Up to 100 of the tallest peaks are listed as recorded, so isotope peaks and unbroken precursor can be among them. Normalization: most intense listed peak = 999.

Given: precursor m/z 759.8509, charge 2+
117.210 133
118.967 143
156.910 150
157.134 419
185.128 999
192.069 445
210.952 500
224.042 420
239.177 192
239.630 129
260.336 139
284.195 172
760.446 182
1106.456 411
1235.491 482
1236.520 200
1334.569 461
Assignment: unidentified

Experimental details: Derived from Bacillus subtilis subsp. subtilis str. 168. Recorded for this sample: strain: 168. Enzyme: trypsin. MS/MS acquired on Q Exactive.